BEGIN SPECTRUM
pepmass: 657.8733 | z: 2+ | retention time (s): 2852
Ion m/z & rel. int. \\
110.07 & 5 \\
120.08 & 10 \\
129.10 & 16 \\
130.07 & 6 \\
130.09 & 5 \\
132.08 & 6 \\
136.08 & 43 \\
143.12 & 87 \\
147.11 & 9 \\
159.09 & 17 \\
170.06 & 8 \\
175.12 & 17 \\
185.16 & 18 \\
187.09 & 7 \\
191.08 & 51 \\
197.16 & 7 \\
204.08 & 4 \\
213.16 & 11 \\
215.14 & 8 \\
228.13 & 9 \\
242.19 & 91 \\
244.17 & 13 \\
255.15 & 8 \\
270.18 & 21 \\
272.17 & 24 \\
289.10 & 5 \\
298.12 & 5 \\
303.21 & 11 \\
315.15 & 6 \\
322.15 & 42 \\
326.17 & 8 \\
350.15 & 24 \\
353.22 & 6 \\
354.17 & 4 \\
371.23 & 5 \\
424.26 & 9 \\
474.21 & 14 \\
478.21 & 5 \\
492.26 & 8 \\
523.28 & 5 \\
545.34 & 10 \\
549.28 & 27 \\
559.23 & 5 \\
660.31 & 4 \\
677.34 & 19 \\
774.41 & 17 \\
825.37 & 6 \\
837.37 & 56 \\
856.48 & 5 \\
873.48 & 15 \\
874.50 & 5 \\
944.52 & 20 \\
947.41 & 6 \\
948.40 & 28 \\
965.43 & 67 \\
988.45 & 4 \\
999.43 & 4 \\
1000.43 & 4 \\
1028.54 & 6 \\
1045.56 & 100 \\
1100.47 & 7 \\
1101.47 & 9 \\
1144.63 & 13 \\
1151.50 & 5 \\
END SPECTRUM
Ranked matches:
1) (+57.02)-LVTAVNDIEKR, medium, 65%
Neutral mass: 1313.732 Da
Labelled peaks:
1045.56	y(9)
242.19	a(2)
143.12	a(1)
270.18	b(2)
944.52	y(8)
774.41	y(6)
175.12	y(1)
873.48	y(7)
1144.63	y(10)
303.21	y(2)
545.34	y(4)
424.26	b(4)-H2O
1028.54	y(9)-NH3
353.22	b(3)-H2O
371.23	b(3)
523.28	y(9) 2+

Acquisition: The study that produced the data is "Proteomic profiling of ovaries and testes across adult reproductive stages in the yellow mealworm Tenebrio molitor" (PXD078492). The sample analysed here came from Tenebrio molitor. Experimental condition: material: ovary; time: 1 days post-eclosion. The digestion used trypsin. Instrument = Q Exactive HF; fragmentation = HCD.